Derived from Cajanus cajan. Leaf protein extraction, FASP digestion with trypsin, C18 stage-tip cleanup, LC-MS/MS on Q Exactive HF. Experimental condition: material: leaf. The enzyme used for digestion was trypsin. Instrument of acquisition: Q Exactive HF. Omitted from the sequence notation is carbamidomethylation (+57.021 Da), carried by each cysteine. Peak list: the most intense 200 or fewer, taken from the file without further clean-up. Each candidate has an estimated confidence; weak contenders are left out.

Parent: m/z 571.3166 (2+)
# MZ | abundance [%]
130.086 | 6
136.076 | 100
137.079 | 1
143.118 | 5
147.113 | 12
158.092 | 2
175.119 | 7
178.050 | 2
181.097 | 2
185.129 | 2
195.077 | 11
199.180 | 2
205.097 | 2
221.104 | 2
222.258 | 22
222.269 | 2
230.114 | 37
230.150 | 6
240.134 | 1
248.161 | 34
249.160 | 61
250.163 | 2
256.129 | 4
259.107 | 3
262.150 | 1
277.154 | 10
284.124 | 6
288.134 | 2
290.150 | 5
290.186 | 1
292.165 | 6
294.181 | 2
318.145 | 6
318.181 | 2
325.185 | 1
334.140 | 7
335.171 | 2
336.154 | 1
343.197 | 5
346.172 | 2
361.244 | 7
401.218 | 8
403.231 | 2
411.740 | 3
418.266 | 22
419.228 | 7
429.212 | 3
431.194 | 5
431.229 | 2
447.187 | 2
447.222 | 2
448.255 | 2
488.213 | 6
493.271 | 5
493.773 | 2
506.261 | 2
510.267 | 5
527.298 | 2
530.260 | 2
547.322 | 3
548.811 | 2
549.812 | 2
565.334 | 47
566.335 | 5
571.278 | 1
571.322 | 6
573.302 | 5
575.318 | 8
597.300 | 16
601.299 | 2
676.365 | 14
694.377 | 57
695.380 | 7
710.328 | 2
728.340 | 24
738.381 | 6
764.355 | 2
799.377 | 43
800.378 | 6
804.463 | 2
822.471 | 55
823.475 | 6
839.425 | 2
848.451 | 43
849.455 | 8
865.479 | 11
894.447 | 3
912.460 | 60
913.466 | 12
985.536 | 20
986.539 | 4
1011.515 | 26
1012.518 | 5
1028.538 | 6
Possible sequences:
- [Carbamyl]-IYKEFGITK: 0.45
- IYK[Carbamyl]EFGITK: 0.40
Neutral mass: 1140.619 Da
Peaks accounted for for the leading candidate: Imm-Y at 136.076 | y6+ at 694.377 | y7+ at 822.471 | y5+ at 565.334 | y2+ at 248.161 | y4+ at 418.266 | y8+ at 985.536 | y6-H2O+ at 676.365 | y1+ at 147.113 | y3+ at 361.244 | internal-FGIT at 419.228 | internal-EFG at 334.140 | y6+ M+1 at 695.380 | a2+ at 292.165 | y1-NH3+ at 130.086 | y2-H2O+ at 230.150 | y7+ M+1 at 823.475 | y8++ at 493.271 | y5+ M+1 at 566.335 | y8+ M+1 at 986.539 | y5-H2O+ at 547.322 | y7++ at 411.740 | b3+ at 448.255 | y7-H2O+ at 804.463 | internal-FG at 205.097 | b3-NH3+ at 431.229 | b6-NH3+ at 764.355 | internal-FGI at 318.181 | internal-EFGI at 447.222 | y8++ M+1 at 493.773 | Imm-Y M+1 at 137.079